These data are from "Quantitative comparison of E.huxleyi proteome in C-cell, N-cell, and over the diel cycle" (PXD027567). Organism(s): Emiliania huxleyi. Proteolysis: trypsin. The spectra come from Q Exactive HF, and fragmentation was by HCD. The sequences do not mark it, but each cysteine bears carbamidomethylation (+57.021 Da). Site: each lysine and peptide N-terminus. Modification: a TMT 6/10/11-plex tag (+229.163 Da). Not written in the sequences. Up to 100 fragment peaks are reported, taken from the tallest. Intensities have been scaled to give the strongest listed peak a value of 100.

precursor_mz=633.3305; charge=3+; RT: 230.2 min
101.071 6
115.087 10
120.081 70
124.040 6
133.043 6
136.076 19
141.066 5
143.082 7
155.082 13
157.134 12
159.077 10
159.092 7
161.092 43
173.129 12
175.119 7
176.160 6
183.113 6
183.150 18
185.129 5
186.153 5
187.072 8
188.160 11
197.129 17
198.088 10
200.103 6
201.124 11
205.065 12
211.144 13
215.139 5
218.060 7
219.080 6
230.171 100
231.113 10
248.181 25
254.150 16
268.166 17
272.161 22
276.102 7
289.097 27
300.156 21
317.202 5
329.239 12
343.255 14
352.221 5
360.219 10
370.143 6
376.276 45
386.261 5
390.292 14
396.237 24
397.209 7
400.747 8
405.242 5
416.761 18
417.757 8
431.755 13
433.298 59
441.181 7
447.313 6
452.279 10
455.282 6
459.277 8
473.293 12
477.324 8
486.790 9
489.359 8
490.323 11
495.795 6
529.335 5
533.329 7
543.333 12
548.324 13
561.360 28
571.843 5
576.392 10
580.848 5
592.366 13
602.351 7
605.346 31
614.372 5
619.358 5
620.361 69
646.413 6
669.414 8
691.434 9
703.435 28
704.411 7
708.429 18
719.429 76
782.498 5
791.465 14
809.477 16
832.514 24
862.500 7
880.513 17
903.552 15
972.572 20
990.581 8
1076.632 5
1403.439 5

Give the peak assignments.
m/z 161.092: y2
m/z 329.239: b1
m/z 386.261: b2
m/z 473.293: b3
m/z 620.361: b4
m/z 719.429: b5
m/z 832.514: b6
m/z 903.552: b7
m/z 990.581: b8
m/z 143.082: y2-18
m/z 455.282: b3-18
m/z 602.351: b4-18
m/z 972.572: b8-18
m/z 592.366: a4
m/z 691.434: a5
m/z 200.103: internal-GAA
m/z 254.150: internal-LAS-18
m/z 272.161: internal-LAS
m/z 276.102: internal-GM(+15.99)A
m/z 289.097: internal-ACG
m/z 120.081: imm. F
m/z 133.043: imm. C(cam)
m/z 230.171: intact tag

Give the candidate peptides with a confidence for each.
VGSFVLASLGM(+15.99)AACGAAA - secure

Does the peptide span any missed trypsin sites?
None present.

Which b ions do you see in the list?
b1, b2, b3, b4, b5, b6, b7 and b8.

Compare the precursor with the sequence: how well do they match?
theoretical_mz=633.3286; error=+3.0 ppm.